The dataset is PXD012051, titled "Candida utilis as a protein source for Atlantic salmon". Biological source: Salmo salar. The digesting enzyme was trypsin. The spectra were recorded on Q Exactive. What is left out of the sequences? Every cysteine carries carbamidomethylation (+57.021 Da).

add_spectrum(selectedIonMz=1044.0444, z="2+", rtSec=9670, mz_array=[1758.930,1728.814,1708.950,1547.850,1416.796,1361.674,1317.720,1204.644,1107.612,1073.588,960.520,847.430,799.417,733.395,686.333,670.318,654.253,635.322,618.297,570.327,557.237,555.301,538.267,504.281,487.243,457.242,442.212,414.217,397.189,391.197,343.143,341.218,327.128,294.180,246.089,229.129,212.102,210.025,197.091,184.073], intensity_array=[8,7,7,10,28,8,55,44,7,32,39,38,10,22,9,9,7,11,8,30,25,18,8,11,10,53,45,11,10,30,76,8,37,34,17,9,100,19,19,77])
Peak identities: 197.091 -> b(2)-NH3; 212.102 -> internal PN; 246.089 -> internal NM; 294.180 -> y(2); 327.128 -> internal DPN; 341.218 -> internal LLN; 343.143 -> internal PNM; 391.197 -> internal LNY; 442.212 -> internal PNMV; 457.242 -> y(3); 504.281 -> internal LLNY; 570.327 -> y(4); 654.253 -> b(6)-NH3; 686.333 -> internal PNMVLM; 733.395 -> y(5); 847.430 -> y(6); 960.520 -> y(7); 1073.588 -> y(8); 1204.644 -> y(9); 1317.720 -> y(10); 1416.796 -> y(11); 1547.850 -> y(12); 1758.930 -> y(14)
Candidate: NVDPNMVLMLLNYLYFK (highly likely)
PTMs: none | Chemical formula: C98H151N21O25S2 | Error: +5.3 ppm | Matched intensity: 75% | From protein: Heparin cofactor 2 (LOC106603687, A0A1S3RLE8) | Residues: 294-310 | Organism: Salmo salar